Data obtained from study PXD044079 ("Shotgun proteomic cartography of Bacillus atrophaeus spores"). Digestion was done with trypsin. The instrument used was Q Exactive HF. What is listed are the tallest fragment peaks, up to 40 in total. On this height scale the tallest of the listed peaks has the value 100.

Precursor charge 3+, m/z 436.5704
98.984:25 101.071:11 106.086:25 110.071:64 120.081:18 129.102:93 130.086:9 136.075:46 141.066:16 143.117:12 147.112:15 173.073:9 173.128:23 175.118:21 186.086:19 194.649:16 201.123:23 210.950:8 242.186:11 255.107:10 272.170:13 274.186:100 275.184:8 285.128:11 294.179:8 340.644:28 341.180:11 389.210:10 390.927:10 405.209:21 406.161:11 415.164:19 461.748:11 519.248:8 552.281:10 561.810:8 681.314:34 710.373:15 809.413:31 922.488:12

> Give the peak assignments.
y2 at 274.186, Imm-Y at 136.075, y5 at 681.314, y6 at 809.413, y1 at 175.118, y6++ at 405.209, b2 at 186.086, y7 at 922.488, y7++ at 461.748, y4 at 552.281, y3 at 389.210, b3-H2O at 255.107, y9++ at 561.810

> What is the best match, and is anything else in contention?
ANSLIKEYDVR
Probability: 0.99

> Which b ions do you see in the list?
b2.